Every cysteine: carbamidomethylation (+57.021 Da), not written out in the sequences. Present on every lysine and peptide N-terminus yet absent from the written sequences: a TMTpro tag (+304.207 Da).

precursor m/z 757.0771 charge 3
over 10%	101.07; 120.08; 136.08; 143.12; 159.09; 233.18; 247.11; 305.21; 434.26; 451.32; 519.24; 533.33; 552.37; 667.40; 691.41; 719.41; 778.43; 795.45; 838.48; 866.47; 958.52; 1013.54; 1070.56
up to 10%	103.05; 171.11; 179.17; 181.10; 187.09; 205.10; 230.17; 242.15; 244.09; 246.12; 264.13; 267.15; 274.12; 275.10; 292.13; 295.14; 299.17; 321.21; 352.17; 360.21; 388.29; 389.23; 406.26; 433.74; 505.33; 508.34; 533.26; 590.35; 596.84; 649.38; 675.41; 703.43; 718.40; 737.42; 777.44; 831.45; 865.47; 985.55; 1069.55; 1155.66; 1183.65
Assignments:
| m/z | ion |
|---|---|
| 451.32 | y1 |
| 552.37 | y2 |
| 667.40 | y3 |
| 795.45 | y4 |
| 958.52 | y5 |
| 434.26 | b1 |
| 533.33 | b2 |
| 719.41 | b3 |
| 866.47 | b4 |
| 1013.54 | b5 |
| 1070.56 | b6 |
| 1183.65 | b7 |
| 649.38 | y3-H2O |
| 777.44 | y4-H2O |
| 778.43 | y4-NH3 |
| 389.23 | y4-H2O^2 |
| 1069.55 | y6-NH3 |
| 406.26 | a1 |
| 505.33 | a2 |
| 691.41 | a3 |
| 838.48 | a4 |
| 985.55 | a5 |
| 1155.66 | a7 |
| 143.12 | int(GL-CO) |
| 171.11 | int(GL) |
| 205.10 | int(FG) |
| 242.15 | int(LQ) |
| 244.09 | int(QD) |
| 264.13 | int(QY-CO) |
| 267.15 | int(FF-CO) |
| 292.13 | int(QY) |
| 295.14 | int(FF) |
| 299.17 | int(GLQ) |
| 352.17 | int(FFG) |
| 101.07 | imm Q |
| 120.08 | imm F |
| 136.08 | imm Y |
| 159.09 | imm W |
| 305.21 | whole tag |
Matches: {"EVWFFGLQYQDTK": "very strong"}
PTMs: only the fixed ones
Formula: C96[13C]14H159N19[15N]4O28
Precursor error: +0.8 ppm
Share of listed intensity explained: 85%
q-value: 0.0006
Protein match: Moesin (MSN, P26038)
Organism: Homo sapiens
Order not fixed by the main ion series: none

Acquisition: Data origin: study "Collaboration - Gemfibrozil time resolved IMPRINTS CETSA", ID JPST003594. This one is from Homo sapiens. Sample details: strain: PC3; fraction: 18. Proteolysis was carried out with trypsin. Mass spectrometer: Q Exactive. Fragmentation method: HCD.